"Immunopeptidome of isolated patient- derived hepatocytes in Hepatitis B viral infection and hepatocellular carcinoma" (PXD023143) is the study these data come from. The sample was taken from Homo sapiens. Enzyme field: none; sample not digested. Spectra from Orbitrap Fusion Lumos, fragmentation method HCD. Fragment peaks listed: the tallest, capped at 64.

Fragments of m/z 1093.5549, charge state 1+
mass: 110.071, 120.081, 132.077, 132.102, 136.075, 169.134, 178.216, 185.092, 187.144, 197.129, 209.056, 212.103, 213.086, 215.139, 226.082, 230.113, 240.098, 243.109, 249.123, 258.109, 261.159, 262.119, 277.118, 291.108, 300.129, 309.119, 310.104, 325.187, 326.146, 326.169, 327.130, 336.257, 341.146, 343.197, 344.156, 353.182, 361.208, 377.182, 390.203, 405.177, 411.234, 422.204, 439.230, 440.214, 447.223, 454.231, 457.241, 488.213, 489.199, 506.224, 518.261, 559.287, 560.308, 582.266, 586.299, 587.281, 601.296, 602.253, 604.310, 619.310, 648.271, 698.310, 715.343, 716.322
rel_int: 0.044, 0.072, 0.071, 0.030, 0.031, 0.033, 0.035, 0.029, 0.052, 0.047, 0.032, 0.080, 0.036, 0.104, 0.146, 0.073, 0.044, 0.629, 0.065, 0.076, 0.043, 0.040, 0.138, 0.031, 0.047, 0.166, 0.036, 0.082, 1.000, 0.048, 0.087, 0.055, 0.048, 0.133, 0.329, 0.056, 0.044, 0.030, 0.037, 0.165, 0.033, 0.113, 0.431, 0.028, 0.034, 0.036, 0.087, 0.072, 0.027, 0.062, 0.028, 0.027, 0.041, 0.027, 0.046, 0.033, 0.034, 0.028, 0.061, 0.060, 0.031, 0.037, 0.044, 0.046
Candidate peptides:
1. NQTIFEQTI | confident, 99%
Modifications: none
Error: +2.3 ppm
Intensity explained: 43%
Backbone bonds with an ion: 6 of 8
Organism: Homo sapiens
Order taken from the database: N1-Q2, Q7-T8
Labelled peaks:
243.109 b2+
439.230 b4-H2O+
344.156 b3+
405.177 internal FEQ
343.197 y3-H2O+
215.139 y2-H2O+
457.241 b4+
120.081 immonium F
506.224 internal FEQT
604.310 b5+
619.310 y5-H2O+
716.322 b6-NH3+
586.299 b5-H2O+
361.208 y3+
715.343 b6-H2O+
390.203 internal IFE
587.281 b5-NH3+
132.102 y1+
518.261 internal IFEQ
440.214 b4-NH3+